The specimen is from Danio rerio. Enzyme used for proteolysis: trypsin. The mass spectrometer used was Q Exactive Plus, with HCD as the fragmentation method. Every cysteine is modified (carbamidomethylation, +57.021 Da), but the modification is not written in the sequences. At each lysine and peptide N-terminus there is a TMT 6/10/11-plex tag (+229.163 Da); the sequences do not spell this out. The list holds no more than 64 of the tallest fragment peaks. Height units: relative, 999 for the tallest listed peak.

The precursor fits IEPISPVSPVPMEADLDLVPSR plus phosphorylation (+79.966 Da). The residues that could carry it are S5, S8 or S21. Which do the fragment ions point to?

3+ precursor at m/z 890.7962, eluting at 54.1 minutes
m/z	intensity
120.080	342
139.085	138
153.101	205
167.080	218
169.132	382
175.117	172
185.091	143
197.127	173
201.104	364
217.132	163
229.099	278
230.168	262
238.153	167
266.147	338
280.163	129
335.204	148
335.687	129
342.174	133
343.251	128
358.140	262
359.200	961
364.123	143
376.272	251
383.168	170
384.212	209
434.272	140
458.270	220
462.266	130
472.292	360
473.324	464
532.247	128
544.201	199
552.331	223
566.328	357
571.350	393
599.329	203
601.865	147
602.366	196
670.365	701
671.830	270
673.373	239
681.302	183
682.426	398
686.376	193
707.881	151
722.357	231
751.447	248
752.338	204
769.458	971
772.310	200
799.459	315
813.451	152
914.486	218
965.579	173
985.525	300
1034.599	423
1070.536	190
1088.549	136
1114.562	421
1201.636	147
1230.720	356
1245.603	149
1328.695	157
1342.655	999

IEPISPVS[Phospho]PVPMEADLDLVPSR, modified at S8. Judged by b5 at 769.458 and b7 at 965.579, the fit is to S8 and not to S5. The observation of y3 at 359.200, y10 at 1114.562 and y12 at 1342.655 is consistent with S8 and inconsistent with S21.

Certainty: very high
Peak annotations: 1342.655 y12 | 769.458 b5 | 359.200 y3 | 1034.599 b8-H3PO4 | 1114.562 y10 | 682.426 b4 | 571.350 y5 | 169.132 internal PV-CO | 201.104 internal PM-CO | 472.292 b2 | 1230.720 b10-H3PO4 | 799.459 y7 | 985.525 y9 | 229.099 internal PM | 671.830 y12^2 | 230.168 tag ion | 358.140 internal PME | 751.447 b5-H2O | 458.270 y4 | 914.486 y8 | 167.080 internal SP-H2O | 544.201 internal PMEAD | 686.376 y6 | 197.127 internal PV | 965.579 b7 | 175.117 y1 | 1328.695 b10 | 1245.603 y11 | 364.123 internal PVS[Phospho] | 185.091 internal SP | 342.174 y3-NH3 | 343.251 b1